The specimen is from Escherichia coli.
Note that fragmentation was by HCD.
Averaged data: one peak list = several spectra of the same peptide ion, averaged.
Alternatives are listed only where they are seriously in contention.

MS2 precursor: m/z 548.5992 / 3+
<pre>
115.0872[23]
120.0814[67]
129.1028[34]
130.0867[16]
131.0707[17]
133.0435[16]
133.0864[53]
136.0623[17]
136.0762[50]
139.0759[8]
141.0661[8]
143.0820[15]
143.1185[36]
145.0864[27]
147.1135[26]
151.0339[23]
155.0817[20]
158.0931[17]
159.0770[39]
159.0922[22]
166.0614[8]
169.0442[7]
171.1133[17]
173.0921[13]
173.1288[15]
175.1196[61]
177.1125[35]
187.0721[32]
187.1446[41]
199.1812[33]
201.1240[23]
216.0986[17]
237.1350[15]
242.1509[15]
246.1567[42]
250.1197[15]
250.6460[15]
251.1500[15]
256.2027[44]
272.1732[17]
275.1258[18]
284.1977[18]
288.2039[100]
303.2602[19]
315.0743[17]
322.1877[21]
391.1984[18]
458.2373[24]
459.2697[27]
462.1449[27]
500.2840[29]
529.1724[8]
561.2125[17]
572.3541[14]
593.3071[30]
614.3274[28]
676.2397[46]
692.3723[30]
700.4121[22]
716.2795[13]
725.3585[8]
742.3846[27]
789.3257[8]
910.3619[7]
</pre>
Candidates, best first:
* FAY(+79.97)VDILQNPDIR, probability 99%
Chemical formula: C72H111N18O24P | Explained intensity: 32% | Residues whose order the peaks leave open: F1-Y3, P10-D11
Annotation: 120.0814 (F immonium), 136.0762 (Y immonium), 158.0931 (y(1)-NH3), 175.1196 (y(1)), 250.6460 (y(4)^2+), 288.2039 (y(2)), 462.1449 (b(3)), 500.2840 (y(4)), 529.1724 (internal AY(+79.97)VD), 561.2125 (b(4)), 614.3274 (y(5)), 676.2397 (b(5)), 725.3585 (y(6)-NH3), 742.3846 (y(6)), 789.3257 (b(6))